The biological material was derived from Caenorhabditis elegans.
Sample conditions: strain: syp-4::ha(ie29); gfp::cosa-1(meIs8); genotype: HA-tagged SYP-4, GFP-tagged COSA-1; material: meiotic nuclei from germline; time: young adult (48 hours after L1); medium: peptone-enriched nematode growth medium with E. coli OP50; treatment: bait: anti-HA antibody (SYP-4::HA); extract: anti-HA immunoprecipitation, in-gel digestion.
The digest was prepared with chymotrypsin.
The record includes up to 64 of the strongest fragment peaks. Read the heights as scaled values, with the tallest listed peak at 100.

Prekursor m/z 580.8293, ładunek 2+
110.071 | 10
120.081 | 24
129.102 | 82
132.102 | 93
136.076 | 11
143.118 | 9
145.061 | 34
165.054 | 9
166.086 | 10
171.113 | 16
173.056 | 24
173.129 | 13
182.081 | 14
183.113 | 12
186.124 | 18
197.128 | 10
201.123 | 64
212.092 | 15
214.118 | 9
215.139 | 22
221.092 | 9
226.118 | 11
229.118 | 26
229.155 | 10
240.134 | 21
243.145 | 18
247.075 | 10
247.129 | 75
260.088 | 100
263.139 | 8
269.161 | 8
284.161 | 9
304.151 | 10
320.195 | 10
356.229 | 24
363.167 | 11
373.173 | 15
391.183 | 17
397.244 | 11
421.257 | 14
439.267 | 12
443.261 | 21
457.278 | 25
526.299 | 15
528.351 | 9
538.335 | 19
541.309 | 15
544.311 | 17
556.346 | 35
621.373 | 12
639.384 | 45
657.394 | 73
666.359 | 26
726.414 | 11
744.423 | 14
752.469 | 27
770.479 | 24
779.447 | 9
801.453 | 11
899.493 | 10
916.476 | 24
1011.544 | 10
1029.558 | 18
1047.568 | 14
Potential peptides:
  IGGKTVTISGDL (prob. 0.99)
Modifications: none
Elemental formula: C50H89N13O18
Monoisotopic mass: 1159.6449 Da
Error: -0.7 ppm
Share of listed intensity explained: 65%
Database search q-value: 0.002
Source protein: Propionyl-CoA carboxylase alpha chain, mitochondrial (pcca-1, Q19842)
Position in protein: 582-593
Taxon: Caenorhabditis elegans
Cleavage: one end was not made by the enzyme
Fragment matches: y1 (132.102), a2 (143.118), int SG (145.061), b2 (171.113), int GD (173.056), int TV-CO (173.129), int TV-H2O (183.113), int GK (186.124), int TI-H2O (197.128), int TV (201.123), int TI (215.139), y2-H2O (229.118), int GGK (243.145), y2 (247.129), int SGD (260.088), y3 (304.151), b7-H2O++ (320.195), b4 (356.229), y4-H2O (373.173), y4 (391.183), b5-H2O (439.267), b5 (457.278), a6 (528.351), b6-H2O (538.335), b6 (556.346), b7-H2O (639.384), b7 (657.394), b8-H2O (752.469), b8 (770.479), b11-H2O (1011.544), b11 (1029.558), y11 (1047.568)